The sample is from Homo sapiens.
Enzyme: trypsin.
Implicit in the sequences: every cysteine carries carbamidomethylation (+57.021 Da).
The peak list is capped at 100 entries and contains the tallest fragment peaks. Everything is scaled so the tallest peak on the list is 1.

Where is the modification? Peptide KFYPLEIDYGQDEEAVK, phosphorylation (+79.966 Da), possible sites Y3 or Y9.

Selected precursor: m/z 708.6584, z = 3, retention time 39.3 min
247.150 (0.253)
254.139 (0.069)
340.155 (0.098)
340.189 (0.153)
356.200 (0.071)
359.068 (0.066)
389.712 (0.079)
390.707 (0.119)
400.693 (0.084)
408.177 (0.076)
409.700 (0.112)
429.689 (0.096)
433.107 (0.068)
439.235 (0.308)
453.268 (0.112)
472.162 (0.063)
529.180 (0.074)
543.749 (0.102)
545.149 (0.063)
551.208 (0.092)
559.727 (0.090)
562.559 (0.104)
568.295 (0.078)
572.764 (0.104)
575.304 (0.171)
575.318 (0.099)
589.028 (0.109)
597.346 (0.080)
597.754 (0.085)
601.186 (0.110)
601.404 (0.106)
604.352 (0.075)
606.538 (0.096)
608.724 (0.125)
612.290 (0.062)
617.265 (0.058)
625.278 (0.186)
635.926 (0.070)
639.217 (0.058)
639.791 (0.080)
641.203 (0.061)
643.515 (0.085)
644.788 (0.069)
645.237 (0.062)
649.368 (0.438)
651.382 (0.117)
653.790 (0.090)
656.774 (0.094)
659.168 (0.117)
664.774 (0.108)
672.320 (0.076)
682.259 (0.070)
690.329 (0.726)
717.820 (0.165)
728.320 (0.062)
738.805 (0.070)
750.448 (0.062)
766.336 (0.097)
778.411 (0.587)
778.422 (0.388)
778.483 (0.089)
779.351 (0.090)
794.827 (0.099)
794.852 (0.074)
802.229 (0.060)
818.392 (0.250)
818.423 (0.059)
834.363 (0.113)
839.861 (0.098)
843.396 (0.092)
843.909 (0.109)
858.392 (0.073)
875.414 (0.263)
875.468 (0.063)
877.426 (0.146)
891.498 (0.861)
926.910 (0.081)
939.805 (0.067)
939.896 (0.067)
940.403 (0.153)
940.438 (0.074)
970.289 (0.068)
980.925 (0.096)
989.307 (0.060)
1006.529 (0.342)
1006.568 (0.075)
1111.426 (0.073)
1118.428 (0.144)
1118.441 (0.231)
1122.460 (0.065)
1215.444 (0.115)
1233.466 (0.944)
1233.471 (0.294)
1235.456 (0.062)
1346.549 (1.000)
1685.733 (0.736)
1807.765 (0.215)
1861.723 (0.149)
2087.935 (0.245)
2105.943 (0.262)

Localization to Y9 is in line with b7+ at 891.498, y10+ at 1233.466 and y11+ at 1346.549; localization to Y3 is not. Y9 is the site: KFYPLEIDY(+79.97)GQDEEAVK.

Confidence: very high, 99%
Assigned peaks:
340.189 → internal PLE
389.712 → b6++
400.693 → y7-H2O++
409.700 → y7++
429.689 → y8-NH3++
439.235 → b3+
453.268 → internal PLEI
551.208 → y9-NH3++
559.727 → y9++
568.295 → internal PLEID
575.304 → y5+
608.724 → y10-NH3++
625.278 → b9++
644.788 → b10-H2O++
649.368 → b5+
653.790 → b10++
664.774 → y11-H2O++
672.320 → y6-H2O+
690.329 → y6+
717.820 → b11++
766.336 → b12-H2O++
778.411 → b6+
794.852 → y13++
818.392 → y7+
834.363 → y14-H2O++
839.861 → b13++
858.392 → y8-NH3+
875.414 → y8+
891.498 → b7+
939.896 → b15++
980.925 → b16-NH3++
1006.529 → b8+
1118.441 → y9+
1215.444 → y10-H2O+
1233.466 → y10+
1346.549 → y11+
1685.733 → y14+
1807.765 → b14+